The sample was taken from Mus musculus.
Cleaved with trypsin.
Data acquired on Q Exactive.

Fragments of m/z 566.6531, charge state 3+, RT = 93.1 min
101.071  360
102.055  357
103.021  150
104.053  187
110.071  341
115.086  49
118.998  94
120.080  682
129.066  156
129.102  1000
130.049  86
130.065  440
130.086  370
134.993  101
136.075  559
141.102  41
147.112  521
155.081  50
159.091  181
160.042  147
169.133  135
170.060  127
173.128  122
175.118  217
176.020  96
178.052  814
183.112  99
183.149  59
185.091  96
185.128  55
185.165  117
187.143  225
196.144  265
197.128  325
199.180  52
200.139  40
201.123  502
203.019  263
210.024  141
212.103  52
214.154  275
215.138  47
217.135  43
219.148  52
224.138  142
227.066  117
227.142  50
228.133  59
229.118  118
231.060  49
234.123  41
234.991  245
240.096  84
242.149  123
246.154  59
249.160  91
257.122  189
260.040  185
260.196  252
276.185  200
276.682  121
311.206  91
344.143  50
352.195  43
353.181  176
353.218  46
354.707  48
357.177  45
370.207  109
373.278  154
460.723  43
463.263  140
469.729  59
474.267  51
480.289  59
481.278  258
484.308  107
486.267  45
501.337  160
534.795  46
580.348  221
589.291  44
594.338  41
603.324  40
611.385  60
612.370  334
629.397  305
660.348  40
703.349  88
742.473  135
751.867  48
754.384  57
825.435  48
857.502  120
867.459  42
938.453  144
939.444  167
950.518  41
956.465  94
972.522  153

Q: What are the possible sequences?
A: QIKQVEDDIQQLLK, probability 0.99

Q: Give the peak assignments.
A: a1 101.071; imm E 102.055; y1-H2O 129.102; y1-NH3 130.086; y1 147.112; y3 2+ 187.143; a2 214.154; b2-H2O 224.138; b2 242.149; y2 260.196; VED internal 344.143; b3-NH3 353.218; b6-H2O 2+ 354.707; QVE internal 357.177; IQQ internal 370.207; y3 373.278; b8-H2O 2+ 469.729; b4-H2O 480.289; b4-NH3 481.278; y4-NH3 484.308; y12 3+ 486.267; y4 501.337; b5-NH3 580.348; y5-NH3 612.370; y5 629.397; y6 742.473; y7 857.502; b8-H2O 938.453; b8-NH3 939.444; b8 956.465; y8 972.522